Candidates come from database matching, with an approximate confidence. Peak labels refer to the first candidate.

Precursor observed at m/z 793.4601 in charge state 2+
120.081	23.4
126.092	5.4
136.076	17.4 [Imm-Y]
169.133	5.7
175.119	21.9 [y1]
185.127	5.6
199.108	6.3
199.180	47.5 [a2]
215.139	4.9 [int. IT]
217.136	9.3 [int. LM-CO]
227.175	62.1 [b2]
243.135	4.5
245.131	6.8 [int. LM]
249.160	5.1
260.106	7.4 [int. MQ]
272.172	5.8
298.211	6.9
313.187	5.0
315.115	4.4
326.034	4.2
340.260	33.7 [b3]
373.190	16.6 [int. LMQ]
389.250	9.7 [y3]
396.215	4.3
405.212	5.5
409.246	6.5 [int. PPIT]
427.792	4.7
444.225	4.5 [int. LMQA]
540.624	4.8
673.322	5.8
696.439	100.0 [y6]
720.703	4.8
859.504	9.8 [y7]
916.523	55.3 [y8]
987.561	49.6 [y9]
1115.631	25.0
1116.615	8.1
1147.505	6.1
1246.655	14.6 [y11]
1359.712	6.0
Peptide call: LILMQAGYPPITIR - 99%
Elemental formula: C74H124N18O18S
Precursor error: -0.3 ppm
Cleavages seen: 8 of 13
Measured neutral mass: 1584.906 Da
Stretches of unproven order: M4-Q5, P9-I11, T12-I13

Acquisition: Species of origin: Homo sapiens. The study profiles proteins AMPylated by the human Fic enzyme HYPE in mammalian cell lysate using chemoproteomic ATP analogue probes and quantitative mass spectrometry. Runs compare lysates treated with different enzyme forms, probe against natural ATP, and titration series of ATP competitor and dilution. The sample: method: LC-MS/MS Q Exactive. Fragmentation was done with HCD.